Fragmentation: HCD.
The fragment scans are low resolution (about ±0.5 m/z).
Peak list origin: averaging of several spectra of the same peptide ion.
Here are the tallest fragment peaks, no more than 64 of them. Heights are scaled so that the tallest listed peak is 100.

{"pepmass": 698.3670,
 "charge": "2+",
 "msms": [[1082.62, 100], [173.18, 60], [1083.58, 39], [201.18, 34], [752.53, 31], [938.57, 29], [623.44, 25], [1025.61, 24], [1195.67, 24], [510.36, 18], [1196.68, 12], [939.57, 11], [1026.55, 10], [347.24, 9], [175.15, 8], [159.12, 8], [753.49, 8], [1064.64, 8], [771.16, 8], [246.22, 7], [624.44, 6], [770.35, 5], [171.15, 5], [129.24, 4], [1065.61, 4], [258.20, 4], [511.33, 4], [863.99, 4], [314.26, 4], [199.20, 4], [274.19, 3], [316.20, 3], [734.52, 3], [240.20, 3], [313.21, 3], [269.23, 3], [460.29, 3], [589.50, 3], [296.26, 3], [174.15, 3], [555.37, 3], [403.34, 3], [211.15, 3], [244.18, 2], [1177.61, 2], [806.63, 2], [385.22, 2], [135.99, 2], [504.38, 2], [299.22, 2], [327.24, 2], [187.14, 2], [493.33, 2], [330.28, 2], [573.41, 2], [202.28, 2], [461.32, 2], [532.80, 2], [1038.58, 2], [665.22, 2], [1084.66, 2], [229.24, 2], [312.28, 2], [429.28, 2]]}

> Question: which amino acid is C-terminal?
Arginine, i.e. R.

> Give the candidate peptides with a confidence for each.
SLIGSWELYTAR
Posterior probability: 99%
Other candidates: none in contention

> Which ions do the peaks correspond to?
immonium W at 159.12 | a2+ at 173.18 | y1+ at 175.15 | b2+ at 201.18 | y2-NH3+ at 229.24 | y2+ at 246.22 | b3-H2O+ at 296.26 | b3+ at 314.26 | y3-NH3+ at 330.28 | y3+ at 347.24 | y4-NH3+ at 493.33 | y4+ at 510.36 | y4+ iso1 at 511.33 | y5+ at 623.44 | y5+ iso1 at 624.44 | y6-H2O+ at 734.52 | y6+ at 752.53 | y6+ iso1 at 753.49 | y7+ at 938.57 | y7+ iso1 at 939.57 | y8+ at 1025.61 | y8+ iso1 at 1026.55 | y9-H2O+ at 1064.64 | y9+ at 1082.62 | y9+ iso1 at 1083.58 | y10-H2O+ at 1177.61 | y10+ at 1195.67 | y10+ iso1 at 1196.68

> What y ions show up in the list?
y1, y2, y3, y4, y5, y6, y7, y8, y9 and y10.

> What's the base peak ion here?
Ion y9+ is the peak at m/z 1082.62: the last 9 residues (GSWELYTAR), charge 1+.